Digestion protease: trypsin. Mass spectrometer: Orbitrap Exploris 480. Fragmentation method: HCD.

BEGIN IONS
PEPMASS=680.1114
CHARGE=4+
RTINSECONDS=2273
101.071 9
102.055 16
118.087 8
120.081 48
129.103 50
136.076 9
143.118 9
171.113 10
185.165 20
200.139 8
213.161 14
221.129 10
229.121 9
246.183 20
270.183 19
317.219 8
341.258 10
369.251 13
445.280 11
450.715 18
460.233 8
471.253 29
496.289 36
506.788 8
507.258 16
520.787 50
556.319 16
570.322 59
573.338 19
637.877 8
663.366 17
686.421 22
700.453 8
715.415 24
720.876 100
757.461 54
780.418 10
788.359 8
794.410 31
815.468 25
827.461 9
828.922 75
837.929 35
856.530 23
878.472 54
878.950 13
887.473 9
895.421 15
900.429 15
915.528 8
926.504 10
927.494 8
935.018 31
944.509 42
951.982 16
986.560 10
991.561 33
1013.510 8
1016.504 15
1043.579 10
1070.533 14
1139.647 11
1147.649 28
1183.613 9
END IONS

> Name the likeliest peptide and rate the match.
REPLPPHNVVWDFSVEELQQAKV, probability 99%

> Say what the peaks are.
101.071,immonium Q
102.055,immonium E
118.087,y1
120.081,immonium F
200.139,internal AK
229.121,internal VE
246.183,y2
317.219,y3
445.280,y4
471.253,b8^2
496.289,b4
520.787,b9^2
570.322,b10^2
573.338,y5
663.366,b11^2
686.421,y6
720.876,b12^2
794.410,b13^2
815.468,y7
827.461,b7
828.922,b14-H2O^2
837.929,b14^2
878.950,b15-NH3^2
926.504,y8-H2O
944.509,y8
951.982,b16^2
1016.504,b17^2
1043.579,y9
1139.647,b10

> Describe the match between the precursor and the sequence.
The theoretical m/z is 680.1066, which gives an error of +7.1 ppm.

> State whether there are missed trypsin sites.
Yes; the enzyme missed 2, after R1 and K22.